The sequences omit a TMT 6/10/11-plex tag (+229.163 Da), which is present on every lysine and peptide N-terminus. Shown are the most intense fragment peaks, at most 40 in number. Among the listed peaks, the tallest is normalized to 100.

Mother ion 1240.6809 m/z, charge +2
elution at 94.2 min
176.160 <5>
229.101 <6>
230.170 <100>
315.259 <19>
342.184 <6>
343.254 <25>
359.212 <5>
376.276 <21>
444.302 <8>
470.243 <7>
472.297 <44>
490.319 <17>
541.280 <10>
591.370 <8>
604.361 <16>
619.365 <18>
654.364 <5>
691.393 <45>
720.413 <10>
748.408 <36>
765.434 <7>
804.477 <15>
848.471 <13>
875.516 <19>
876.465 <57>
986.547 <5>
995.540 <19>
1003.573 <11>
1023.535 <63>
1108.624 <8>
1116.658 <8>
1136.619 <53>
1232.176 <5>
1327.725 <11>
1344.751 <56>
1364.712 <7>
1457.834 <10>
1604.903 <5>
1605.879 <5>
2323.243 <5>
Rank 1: IEFEQFLPMLQAISNNK - firm
Molecular formula: C108[13C]8H184N24[15N]2O31S
Calculated monoisotopic mass: 2479.3551 Da
Mass error: -3.1 ppm
Share of listed intensity explained: 97%
Species: Equus caballus
Observed mass: 2479.347 Da
Order taken from the database: P8-M9
Assignments:
176.160 <5> <unassigned>
229.101 <6> <int(PM)>
230.170 <100> <intact tag>
315.259 <19> <a1>
342.184 <6> <int(LPM)>
343.254 <25> <b1>
359.212 <5> <unassigned>
376.276 <21> <y1>
444.302 <8> <a2>
470.243 <7> <int(PMLQ)>
472.297 <44> <b2>
490.319 <17> <y2>
541.280 <10> <int(PMLQA)>
591.370 <8> <a3>
604.361 <16> <y3>
619.365 <18> <b3>
654.364 <5> <int(PMLQAI)>
691.393 <45> <y4>
720.413 <10> <y11-H2O²⁺>
748.408 <36> <b4>
765.434 <7> <unassigned>
804.477 <15> <y5>
848.471 <13> <a5>
875.516 <19> <y6>
876.465 <57> <b5>
986.547 <5> <y7-NH3>
995.540 <19> <a6>
1003.573 <11> <y7>
1023.535 <63> <b6>
1108.624 <8> <a7>
1116.658 <8> <y8>
1136.619 <53> <b7>
1232.176 <5> <prec-NH3²⁺>
1327.725 <11> <y10-NH3>
1344.751 <56> <y10>
1364.712 <7> <b9>
1457.834 <10> <y11>
1604.903 <5> <y12>
1605.879 <5> <unassigned>
2323.243 <5> <unassigned>

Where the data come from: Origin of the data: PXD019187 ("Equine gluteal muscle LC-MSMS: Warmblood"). Source organism: Equus caballus. Conditions of this sample: strain: Warmblood; material: gluteus medius muscle; mixed groups: myofibrillar myopathy and control horses in one TMT10 set; extract: RIPA buffer protein extract, tryptic peptides. Protein cleavage by trypsin. Mass spectrometer used: Q Exactive HF.